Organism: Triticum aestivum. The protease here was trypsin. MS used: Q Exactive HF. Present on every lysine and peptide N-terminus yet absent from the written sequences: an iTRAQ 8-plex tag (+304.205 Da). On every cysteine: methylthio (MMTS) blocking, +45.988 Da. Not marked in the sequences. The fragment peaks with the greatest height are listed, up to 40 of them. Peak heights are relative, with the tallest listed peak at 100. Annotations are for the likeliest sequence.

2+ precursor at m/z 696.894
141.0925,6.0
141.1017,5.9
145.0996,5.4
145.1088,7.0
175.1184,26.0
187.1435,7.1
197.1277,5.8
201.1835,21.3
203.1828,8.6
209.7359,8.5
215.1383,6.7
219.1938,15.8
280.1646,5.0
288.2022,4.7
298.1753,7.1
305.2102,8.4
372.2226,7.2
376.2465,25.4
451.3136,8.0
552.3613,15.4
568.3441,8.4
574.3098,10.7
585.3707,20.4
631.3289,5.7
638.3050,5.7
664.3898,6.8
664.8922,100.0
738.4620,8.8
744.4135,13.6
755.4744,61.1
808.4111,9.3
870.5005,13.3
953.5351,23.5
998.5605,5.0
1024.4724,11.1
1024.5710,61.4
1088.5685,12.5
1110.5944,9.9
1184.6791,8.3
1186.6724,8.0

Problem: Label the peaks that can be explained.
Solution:
m/z 175.1184: y1 +R
m/z 288.2022: y2 +I
m/z 585.3707: y5 +PVT
m/z 755.4744: y7 +GL
m/z 870.5005: y8 +D
m/z 376.2465: b1 +A
m/z 638.3050: b3 +M(+15.99)D
m/z 808.4111: b5 +GL
m/z 372.2226: y3-NH3
m/z 568.3441: y5-NH3
m/z 953.5351: y9-CH4SO
m/z 574.3098: b3-CH4SO
m/z 631.3289: b4-CH4SO
m/z 744.4135: b5-CH4SO
m/z 664.8922: parent-CH4SO++
m/z 280.1646: internal PVT-H2O
m/z 298.1753: internal PVT
m/z 305.2102: cleaved tag

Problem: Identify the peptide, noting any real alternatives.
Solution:
#1 AM(+15.99)DGLPVTIR (high)

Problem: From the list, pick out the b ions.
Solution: b1, b3 and b5.